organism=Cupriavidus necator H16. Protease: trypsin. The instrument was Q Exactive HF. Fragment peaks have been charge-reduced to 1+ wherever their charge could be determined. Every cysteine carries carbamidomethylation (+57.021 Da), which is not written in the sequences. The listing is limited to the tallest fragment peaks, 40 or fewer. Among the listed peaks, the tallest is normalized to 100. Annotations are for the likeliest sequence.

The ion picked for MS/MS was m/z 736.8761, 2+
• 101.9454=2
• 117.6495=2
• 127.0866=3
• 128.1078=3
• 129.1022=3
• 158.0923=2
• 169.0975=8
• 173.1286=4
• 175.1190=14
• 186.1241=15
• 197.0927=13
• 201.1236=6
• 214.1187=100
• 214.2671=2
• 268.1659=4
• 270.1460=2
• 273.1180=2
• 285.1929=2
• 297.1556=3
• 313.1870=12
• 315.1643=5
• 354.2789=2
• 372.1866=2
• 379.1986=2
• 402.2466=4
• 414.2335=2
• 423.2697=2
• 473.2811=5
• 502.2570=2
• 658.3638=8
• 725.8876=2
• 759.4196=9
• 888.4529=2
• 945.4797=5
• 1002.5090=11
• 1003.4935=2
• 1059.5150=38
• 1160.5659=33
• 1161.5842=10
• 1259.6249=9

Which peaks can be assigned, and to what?
y1-NH3 at 158.0923; int(VT-CO) at 173.1286; y1 at 175.1190; a2 at 186.1241; b2-NH3 at 197.0927; int(VT) at 201.1236; b2 at 214.1187; int(TGGG) at 273.1180; a3 at 285.1929; int(NVT-H2O) at 297.1556; b3 at 313.1870; int(NVT) at 315.1643; int(NVTG) at 372.1866; y4 at 402.2466; b4 at 414.2335; y5 at 473.2811; y7 at 658.3638; y8 at 759.4196; y9 at 888.4529; y10 at 945.4797; y11 at 1002.5090; y12 at 1059.5150; y13 at 1160.5659; y14 at 1259.6249

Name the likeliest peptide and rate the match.
VNVTGGGETGQAGAVR
Probability: 99%

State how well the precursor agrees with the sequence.
From the calculated m/z, 736.8762, an error of -0.2 ppm follows.

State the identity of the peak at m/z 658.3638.
At m/z 658.3638: y7, corresponding to the last 7 residues (GQAGAVR), charge 1+.

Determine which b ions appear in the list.
b2, b3 and b4.

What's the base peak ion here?
The ion b2 gives the peak at m/z 214.1187; it corresponds to the first 2 residues (VN), charge 1+.